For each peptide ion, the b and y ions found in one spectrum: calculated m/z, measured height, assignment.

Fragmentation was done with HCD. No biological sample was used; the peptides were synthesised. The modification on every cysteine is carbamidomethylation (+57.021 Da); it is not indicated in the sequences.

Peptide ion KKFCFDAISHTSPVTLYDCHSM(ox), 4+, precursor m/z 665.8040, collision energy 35
129.102[100] (b(2) 2+)
166.053[62] (y(1))
253.085[18] (y(2))
257.197[16] (b(2))
390.144[31] (y(3))
413.699[6] (b(6) 2+)
414.636[22] (y(6) 2+)
445.889[4] (b(11) 3+)
449.218[4] (b(7) 2+)
471.178[4] (y(7) 2+)
474.899[7] (b(12) 3+)
507.250[6] (b(13) 3+)
549.276[3] (b(9) 2+)
550.175[41] (y(4))
564.296[4] (b(4))
573.956[5] (b(15) 3+)
617.805[10] (b(10) 2+)
665.202[56] (y(5))
668.329[14] (b(11) 2+)
704.347[4] (b(18) 3+)
711.845[50] (b(12) 2+)
760.372[14] (b(13) 2+)
809.906[28] (b(14) 2+)
826.392[9] (b(6))
828.265[75] (y(6))
860.430[19] (b(15) 2+)
897.429[5] (b(7))
916.972[4] (b(16) 2+)
941.349[13] (y(7))
1010.513[6] (b(8))
1042.397[8] (y(8))
1097.545[5] (b(9))

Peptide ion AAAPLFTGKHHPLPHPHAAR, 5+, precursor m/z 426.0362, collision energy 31
143.081[47] (b(2))
175.119[11] (y(1))
214.119[3] (b(3))
227.630[21] (y(4) 2+)
246.156[2] (y(2))
276.156[62] (y(5) 2+)
311.171[2] (b(4))
317.193[22] (y(3))
332.523[1] (y(9) 3+)
344.686[9] (y(6) 2+)
378.209[8] (y(10) 3+)
393.212[46] (y(7) 2+)
423.895[4] (y(11) 3+)
429.248[1] (b(9) 2+)
449.754[2] (y(8) 2+)
454.252[21] (y(4))
485.601[9] (y(13) 3+)
498.280[34] (y(9) 2+)
519.283[21] (y(14) 3+)
551.305[100] (y(5))
558.307[7] (b(16) 3+)
566.810[12] (y(10) 2+)
568.306[41] (y(15) 3+)
606.001[16] (y(16) 3+)
635.339[6] (y(11) 2+)
638.352[4] (y(17) 3+)
651.352[1] (b(19) 3+)
671.375[1] (b(13) 2+)
688.364[7] (y(6))
727.897[8] (y(13) 2+)
778.421[9] (y(14) 2+)
785.417[46] (y(7))
851.956[4] (y(15) 2+)
898.501[2] (y(8))
908.497[4] (y(16) 2+)
995.553[24] (y(9))
1132.612[2] (y(10))

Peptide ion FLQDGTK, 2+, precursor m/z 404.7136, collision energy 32
147.113[34] (y(1))
248.160[15] (y(2))
261.160[15] (b(2))
305.182[79] (y(3))
331.179[4] (y(6) 2+)
420.209[52] (y(4))
548.267[94] (y(5))
661.352[100] (y(6))

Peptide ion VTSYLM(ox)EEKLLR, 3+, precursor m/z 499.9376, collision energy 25
201.123[15] (b(2))
401.287[1] (y(3))
467.755[3] (y(7) 2+)
524.297[12] (y(8) 2+)
529.382[2] (y(4))
605.829[13] (y(9) 2+)
649.345[100] (y(10) 2+)
658.425[1] (y(5))
699.869[54] (y(11) 2+)
787.467[2] (y(6))
934.503[2] (y(7))
1047.587[1] (y(8))

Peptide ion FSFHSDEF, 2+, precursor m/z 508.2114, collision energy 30
166.086[100] (y(1))
235.108[19] (b(2))
260.121[14] (b(4) 2+)
361.151[6] (b(6) 2+)
519.235[13] (b(4))
606.267[5] (b(5))
634.247[17] (y(5))
721.294[39] (b(6))
781.315[14] (y(6))
850.337[60] (b(7))
868.347[29] (y(7))

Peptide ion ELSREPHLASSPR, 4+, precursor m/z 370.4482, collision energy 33
136.589[12] (y(2) 2+)
175.119[56] (y(1))
272.172[100] (y(2))
345.186[2] (b(9) 3+)
359.204[13] (y(3))
384.212[4] (y(7) 2+)
403.207[10] (b(11) 3+)
412.886[1] (y(11) 3+)
425.214[2] (b(7) 2+)
432.738[2] (y(8) 2+)
446.236[17] (y(4))
486.267[3] (b(4))
517.273[24] (y(5))
630.357[12] (y(6))

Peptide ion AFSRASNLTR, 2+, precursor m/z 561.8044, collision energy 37
175.119[100] (y(1))
219.113[51] (b(2))
276.167[12] (y(2))
306.145[5] (b(3))
367.683[3] (b(7) 2+)
389.251[8] (y(3))
409.236[6] (y(7) 2+)
424.225[3] (b(8) 2+)
452.752[13] (y(8) 2+)
462.246[17] (b(4))
474.749[3] (b(9) 2+)
503.294[9] (y(4))
526.286[7] (y(9) 2+)
533.283[6] (b(5))
590.326[37] (y(5))
620.315[9] (b(6))
661.363[72] (y(6))
734.358[62] (b(7))
847.442[26] (b(8))
904.496[18] (y(8))
948.490[17] (b(9))

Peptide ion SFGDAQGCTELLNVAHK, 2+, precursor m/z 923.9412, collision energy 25
147.113[5] (y(1))
235.108[14] (b(2))
284.172[22] (y(2))
292.129[5] (b(3))
355.209[29] (y(3))
407.156[16] (b(4))
454.277[16] (y(4))
478.193[16] (b(5))
568.320[35] (y(5))
606.252[21] (b(6))
621.319[4] (y(11) 2+)
663.273[6] (b(7))
681.404[30] (y(6))
685.348[13] (y(12) 2+)
720.867[46] (y(13) 2+)
778.380[14] (y(14) 2+)
794.488[22] (y(7))
806.891[68] (y(15) 2+)
823.304[5] (b(8))
850.888[11] (b(16) 2+)
880.425[6] (y(16) 2+)
1024.579[27] (y(9))
1053.394[7] (b(10))
1166.478[6] (b(11))
1184.609[23] (y(10))
1241.631[100] (y(11))
1279.562[7] (b(12))
1369.689[25] (y(12))
1393.605[4] (b(13))
1440.726[11] (y(13))
1492.674[13] (b(14))
1563.711[4] (b(15))
1612.775[7] (y(15))
1700.770[4] (b(16))

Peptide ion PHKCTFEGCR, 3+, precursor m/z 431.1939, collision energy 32
175.119[54] (y(1))
235.119[38] (b(2))
262.126[5] (b(4) 2+)
334.645[5] (y(5) 2+)
335.150[6] (y(2))
392.171[91] (y(3))
521.214[100] (y(4))
529.231[17] (y(8) 2+)
597.761[29] (y(9) 2+)
668.282[38] (y(5))
769.330[22] (y(6))
929.360[41] (y(7))
1057.455[9] (y(8))

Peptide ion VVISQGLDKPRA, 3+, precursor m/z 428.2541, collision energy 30
199.144[30] (b(2))
246.156[1] (y(2))
343.209[18] (y(3))
350.211[1] (y(6) 2+)
378.722[11] (y(7) 2+)
442.751[18] (y(8) 2+)
471.304[27] (y(4))
486.267[98] (y(9) 2+)
542.809[100] (y(10) 2+)
584.340[3] (b(6))
586.331[23] (y(5))
592.343[21] (y(11) 2+)
699.415[8] (y(6))
756.436[40] (y(7))
884.495[10] (y(8))
971.527[21] (y(9))

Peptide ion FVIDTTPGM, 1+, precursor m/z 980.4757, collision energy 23
247.144[5] (b(2))
304.133[43] (y(3))
360.228[4] (b(3))
405.180[23] (y(4))
475.255[12] (b(4))
506.228[4] (y(5))
576.303[15] (b(5))
621.255[7] (y(6))
677.350[100] (b(6))
734.339[10] (y(7))
774.403[2] (b(7))
831.425[5] (b(8))

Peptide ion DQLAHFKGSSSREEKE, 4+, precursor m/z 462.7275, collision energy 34
148.060[75] (y(1))
244.093[84] (b(2))
276.155[12] (y(2))
357.177[8] (b(3))
379.523[3] (y(10) 3+)
389.190[2] (y(6) 2+)
428.214[2] (b(4))
428.546[13] (y(11) 3+)
432.707[12] (y(7) 2+)
449.233[6] (b(8) 2+)
474.232[100] (y(12) 3+)
476.223[9] (y(8) 2+)
497.911[93] (y(13) 3+)
504.733[62] (y(9) 2+)
524.918[1] (b(14) 3+)
535.606[82] (y(14) 3+)
565.273[2] (b(5))
567.617[4] (b(15) 3+)
568.781[34] (y(10) 2+)
578.292[4] (y(15) 3+)
642.315[32] (y(11) 2+)
710.844[11] (y(12) 2+)
712.341[2] (b(6))
746.363[6] (y(13) 2+)
777.374[2] (y(6))
864.406[3] (y(7))
951.438[2] (y(8))
1008.459[13] (y(9))
1136.554[2] (y(10))

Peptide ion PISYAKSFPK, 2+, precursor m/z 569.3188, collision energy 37
147.113[20] (y(1))
211.144[60] (b(2))
244.166[93] (y(2))
298.176[31] (b(3))
391.234[22] (y(3))
420.734[4] (y(7) 2+)
461.239[6] (b(4))
464.250[11] (y(8) 2+)
478.266[39] (y(4))
496.266[2] (b(9) 2+)
520.792[5] (y(9) 2+)
532.277[6] (b(5))
606.361[24] (y(5))
660.372[5] (b(6))
677.398[30] (y(6))
747.404[4] (b(7))
840.461[21] (y(7))
894.472[4] (b(8))
927.493[100] (y(8))
1040.578[21] (y(9))

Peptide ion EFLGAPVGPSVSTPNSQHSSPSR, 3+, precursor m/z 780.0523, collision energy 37
175.119[10] (y(1))
262.151[3] (y(2))
277.118[37] (b(2))
335.667[2] (y(6) 2+)
359.204[18] (y(3))
390.202[4] (b(3))
446.236[20] (y(4))
447.224[8] (b(4))
518.261[4] (b(5))
533.268[27] (y(5))
548.760[28] (y(10) 2+)
599.284[8] (y(11) 2+)
642.800[6] (y(12) 2+)
670.327[27] (y(6))
692.334[7] (y(13) 2+)
735.850[3] (y(14) 2+)
784.377[9] (y(15) 2+)
798.385[8] (y(7))
812.887[21] (y(16) 2+)
885.417[13] (y(8))
910.948[11] (y(18) 2+)
999.460[7] (y(9))
1096.513[100] (y(10))
1197.561[20] (y(11))
1284.593[61] (y(12))
1339.689[2] (b(14))
1383.661[7] (y(13))
1567.746[8] (y(15))
1624.767[11] (y(16))
1723.836[2] (y(17))